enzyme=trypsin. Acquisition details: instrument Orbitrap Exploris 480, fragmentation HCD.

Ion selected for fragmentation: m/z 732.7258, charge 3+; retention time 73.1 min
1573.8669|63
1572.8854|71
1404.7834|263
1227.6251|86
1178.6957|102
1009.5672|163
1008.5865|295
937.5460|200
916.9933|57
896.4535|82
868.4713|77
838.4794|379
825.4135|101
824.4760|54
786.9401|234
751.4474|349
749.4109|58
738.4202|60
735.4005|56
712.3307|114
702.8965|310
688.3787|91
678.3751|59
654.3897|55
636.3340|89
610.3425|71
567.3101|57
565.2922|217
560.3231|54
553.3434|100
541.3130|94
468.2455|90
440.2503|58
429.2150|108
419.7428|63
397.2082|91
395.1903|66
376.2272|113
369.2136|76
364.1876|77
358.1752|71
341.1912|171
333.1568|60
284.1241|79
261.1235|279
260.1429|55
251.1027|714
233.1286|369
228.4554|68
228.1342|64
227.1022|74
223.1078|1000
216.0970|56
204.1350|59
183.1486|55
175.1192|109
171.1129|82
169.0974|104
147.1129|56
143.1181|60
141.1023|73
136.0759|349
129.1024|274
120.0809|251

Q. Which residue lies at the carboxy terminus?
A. K = lysine.

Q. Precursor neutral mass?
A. The expression (m/z − 1.00728) × 3 evaluates to 2195.156 Da.

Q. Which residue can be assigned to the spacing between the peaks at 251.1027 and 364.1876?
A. The spacing of 113.0849 matches leucine or isoleucine (L/I), whose residue mass is 113.0841.

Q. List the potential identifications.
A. SYLPYPAPEGIAVSPLSLHGK
How sure: 99%
Could also be: nothing close

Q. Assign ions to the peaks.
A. 129.1024 is y1-H2O; 136.0759 is imm Y; 141.1023 is internal PA-CO; 143.1181 is internal GI-CO; 147.1129 is y1; 169.0974 is internal PA; 171.1129 is internal GI; 204.1350 is y2; 223.1078 is a2; 227.1022 is internal PE; 233.1286 is internal PY-CO; 251.1027 is b2; 261.1235 is internal PY; 284.1241 is internal PEG; 341.1912 is y3; 358.1752 is internal PYP; 364.1876 is b3; 376.2272 is y7²⁺; 395.1903 is internal PAPE; 397.2082 is internal PEGI; 419.7428 is y8²⁺; 429.2150 is internal PYPA; 468.2455 is internal PEGIA; 541.3130 is y5; 567.3101 is internal PEGIAV; 654.3897 is y6; 702.8965 is y14²⁺; 738.4202 is y15²⁺; 751.4474 is y7; 786.9401 is y16²⁺; 838.4794 is y8; 868.4713 is y17²⁺; 916.9933 is y18²⁺; 937.5460 is y9; 1008.5865 is y10; 1178.6957 is y12; 1404.7834 is y14; 1572.8854 is y16

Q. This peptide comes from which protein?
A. BCL-6 corepressor (BCOR, Q6W2J9), residues 656 to 676.